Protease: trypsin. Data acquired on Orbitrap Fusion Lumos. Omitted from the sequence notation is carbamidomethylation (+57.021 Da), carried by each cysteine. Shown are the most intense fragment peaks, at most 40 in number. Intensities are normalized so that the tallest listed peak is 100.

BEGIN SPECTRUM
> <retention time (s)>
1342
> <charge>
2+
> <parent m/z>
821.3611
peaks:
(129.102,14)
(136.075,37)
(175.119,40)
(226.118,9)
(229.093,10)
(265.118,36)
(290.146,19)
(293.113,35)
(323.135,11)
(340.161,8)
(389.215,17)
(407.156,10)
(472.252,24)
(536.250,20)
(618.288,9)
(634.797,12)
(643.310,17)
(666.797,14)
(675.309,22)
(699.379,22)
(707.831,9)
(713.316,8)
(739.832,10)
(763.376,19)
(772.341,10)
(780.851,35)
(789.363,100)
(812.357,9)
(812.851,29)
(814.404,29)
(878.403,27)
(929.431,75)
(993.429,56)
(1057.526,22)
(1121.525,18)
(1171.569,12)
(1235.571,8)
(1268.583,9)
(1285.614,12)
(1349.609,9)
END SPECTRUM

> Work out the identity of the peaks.
136.075: immonium Y
175.119: y1
229.093: int(NN)
265.118: a2
290.146: y2
293.113: b2
389.215: y3
407.156: b3
472.252: y4-CH4SO
536.250: y4
618.288: y10++
643.310: y11-CH4SO++
666.797: y11-NH3++
675.309: y11++
699.379: y6-CH4SO
707.831: y12-CH4SO++
739.832: y12++
763.376: y6
789.363: precursor-CH4SO++
812.357: precursor-H2O++
812.851: precursor-NH3++
814.404: y7-CH4SO
878.403: y7
929.431: y8-CH4SO
993.429: y8
1057.526: y9-CH4SO
1121.525: y9
1171.569: y10-CH4SO
1235.571: y10
1285.614: y11-CH4SO
1349.609: y11

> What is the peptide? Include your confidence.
{"YENNKDDNIM[Oxidation]VDR": "99%"}